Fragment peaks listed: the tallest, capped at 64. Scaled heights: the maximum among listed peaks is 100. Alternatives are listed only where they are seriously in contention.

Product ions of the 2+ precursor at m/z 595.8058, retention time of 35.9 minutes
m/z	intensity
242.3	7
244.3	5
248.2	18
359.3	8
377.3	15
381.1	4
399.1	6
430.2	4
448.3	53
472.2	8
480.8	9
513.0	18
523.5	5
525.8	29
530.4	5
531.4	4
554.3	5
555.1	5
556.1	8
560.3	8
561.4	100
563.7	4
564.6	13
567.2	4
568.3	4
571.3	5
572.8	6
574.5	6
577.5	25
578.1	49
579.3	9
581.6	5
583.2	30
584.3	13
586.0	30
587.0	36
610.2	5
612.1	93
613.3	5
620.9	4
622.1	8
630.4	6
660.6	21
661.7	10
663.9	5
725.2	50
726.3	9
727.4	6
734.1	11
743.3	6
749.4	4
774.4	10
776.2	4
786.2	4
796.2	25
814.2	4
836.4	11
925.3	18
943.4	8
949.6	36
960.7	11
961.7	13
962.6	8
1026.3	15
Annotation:
248.2 y2+ +TK
377.3 y3+ +E
448.3 y4+ +A
561.4 y5+ +I
660.6 y6+ +V
774.4 y7+ +N
960.7 y8+ +W
480.8 y8++
630.4 b5+
743.3 b6+ +I
943.4 b8+ +AE
359.3 y3-H2O+
587.0 precursor-H2O++
661.7 y6+ M+1
Sequence: ETWNVIAETK
Reliability: 0.99
Could also be: none close
Precursor mass error: -0.7 ppm | Bond coverage: 7 of 9 | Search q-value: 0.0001 | Order not fixed by the main ion series: E1-T2, T9-K10

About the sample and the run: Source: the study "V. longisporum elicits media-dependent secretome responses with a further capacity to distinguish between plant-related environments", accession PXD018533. The sample was obtained from Verticillium longisporum. The study compares the secreted proteins (exoproteome) of the vascular plant pathogen Verticillium longisporum grown in different media, including non-plant media, pectin-rich simulated xylem medium and xylem sap extracted from Brassica napus. Pre-grown mycelium was shifted into each medium for four days, and supernatant proteins were analysed by gel-based label-free LC-MS/MS. Sample details: strain: Vl43; material: culture supernatant (exoproteome); medium: simulated xylem medium; time: 4 days in test medium after 4 days pre-culture. Proteolytic enzyme: trypsin. The mass spectrometer used was LTQ Orbitrap Velos, with CID as the fragmentation method. Fragments were measured at unit resolution, so match them within 0.5 m/z.